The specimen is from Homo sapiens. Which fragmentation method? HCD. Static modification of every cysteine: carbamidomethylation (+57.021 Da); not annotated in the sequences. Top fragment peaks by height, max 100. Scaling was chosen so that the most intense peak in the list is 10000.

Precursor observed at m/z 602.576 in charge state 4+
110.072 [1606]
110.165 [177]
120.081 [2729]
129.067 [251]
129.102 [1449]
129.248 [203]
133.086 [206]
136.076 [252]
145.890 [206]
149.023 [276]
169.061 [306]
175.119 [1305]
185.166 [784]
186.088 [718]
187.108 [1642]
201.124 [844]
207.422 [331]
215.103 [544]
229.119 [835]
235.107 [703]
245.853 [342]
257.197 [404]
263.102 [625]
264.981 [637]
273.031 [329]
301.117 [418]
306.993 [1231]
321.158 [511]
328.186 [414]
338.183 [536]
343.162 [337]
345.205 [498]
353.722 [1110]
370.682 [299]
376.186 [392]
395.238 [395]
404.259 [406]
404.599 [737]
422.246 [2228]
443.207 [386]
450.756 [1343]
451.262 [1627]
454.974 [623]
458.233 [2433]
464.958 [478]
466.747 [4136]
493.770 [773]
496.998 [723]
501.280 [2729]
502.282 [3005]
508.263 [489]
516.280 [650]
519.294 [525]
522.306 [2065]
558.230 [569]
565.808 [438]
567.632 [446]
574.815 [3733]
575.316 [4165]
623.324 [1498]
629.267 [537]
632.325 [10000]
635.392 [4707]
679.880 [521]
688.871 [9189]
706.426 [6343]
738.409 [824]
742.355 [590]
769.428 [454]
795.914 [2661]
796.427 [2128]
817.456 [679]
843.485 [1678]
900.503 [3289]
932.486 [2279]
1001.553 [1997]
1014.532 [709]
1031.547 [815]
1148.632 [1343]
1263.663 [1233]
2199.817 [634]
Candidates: {"KKFDLGQDVIDFTGHALALYR": "firm, 99%"}
Mods: none | Formula: C111H171N29O31 | Calculated monoisotopic mass: 2406.2696 Da | Bonds covered: 17 of 20 | Precursor neutral mass: 2406.275 Da | Residues whose order the peaks leave open: F3-D4, L5-G6
Annotation: 175.12 (y1+), 338.18 (y2+), 451.26 (y3+), 522.31 (y4+), 635.39 (y5+), 706.43 (y6+), 353.72 (y6++), 843.49 (y7+), 422.25 (y7++), 900.50 (y8+), 450.76 (y8++), 1001.55 (y9+), 501.28 (y9++), 1148.63 (y10+), 574.82 (y10++), 1263.66 (y11+), 632.33 (y11++), 688.87 (y12++), 738.41 (y13++), 795.91 (y14++), 257.20 (b2+), 129.10 (b2++), 519.29 (b4+), 345.21 (b6++), 817.46 (b7+), 932.49 (b8+), 466.75 (b8++), 1031.55 (b9+), 516.28 (b9++), 321.16 (y2-NH3+), 565.81 (y10-H2O++), 623.32 (y11-H2O++), 458.23 (b8-NH3++), 1014.53 (b9-NH3+), 186.09 (int GQ), 187.11 (int DV-CO), 201.12 (int DL-CO), 215.10 (int DV), 229.12 (int DL), 235.11 (int FD-CO), 263.10 (int FD), 301.12 (int GQD), 328.19 (int DVI), 343.16 (int QDV), 376.19 (int FDL), 443.21 (int FTGH), 110.07 (H immonium), 120.08 (F immonium), 136.08 (Y immonium), 575.32 (y10++ 13C)